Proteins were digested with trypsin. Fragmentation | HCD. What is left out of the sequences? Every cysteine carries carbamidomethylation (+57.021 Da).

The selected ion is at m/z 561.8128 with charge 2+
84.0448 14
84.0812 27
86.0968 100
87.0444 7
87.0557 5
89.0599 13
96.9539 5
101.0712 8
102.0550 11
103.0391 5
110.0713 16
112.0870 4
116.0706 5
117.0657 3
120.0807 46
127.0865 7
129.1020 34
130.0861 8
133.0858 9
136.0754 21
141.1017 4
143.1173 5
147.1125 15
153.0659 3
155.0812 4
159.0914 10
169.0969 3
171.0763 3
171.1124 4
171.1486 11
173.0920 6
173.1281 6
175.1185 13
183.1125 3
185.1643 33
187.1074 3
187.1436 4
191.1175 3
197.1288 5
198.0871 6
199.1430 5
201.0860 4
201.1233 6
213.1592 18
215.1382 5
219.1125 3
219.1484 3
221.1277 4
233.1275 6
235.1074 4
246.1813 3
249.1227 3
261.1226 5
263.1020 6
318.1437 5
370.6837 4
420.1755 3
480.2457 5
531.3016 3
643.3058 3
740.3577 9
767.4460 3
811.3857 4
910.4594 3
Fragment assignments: 84.0448 immonium E-H2O; 84.0812 immonium K-NH3; 86.0968 immonium L/I; 102.0550 immonium E; 120.0807 immonium F; 129.1020 y1-H2O; 130.0861 y1-NH3; 136.0754 immonium Y; 141.1017 int(AP-CO); 143.1173 int(VA-CO); 147.1125 y1; 169.0969 int(AP); 171.1124 int(VA); 171.1486 int(VV-CO); 185.1643 a2; 199.1430 int(VV); 213.1592 b2; 233.1275 int(PY-CO); 261.1226 int(PY); 318.1437 int(PYG); 370.6837 y6 2+; 480.2457 y4; 643.3058 y5; 740.3577 y6; 910.4594 y8
Proposed peptide: LVVAPYGFEK
Estimated probability: 99%
Modifications: none
Monoisotopic mass: 1121.6121 Da
Precursor error: -0.9 ppm
Matched intensity: 65%
Order not shown by the fragments: L1-V2, V3-A4, G7-E9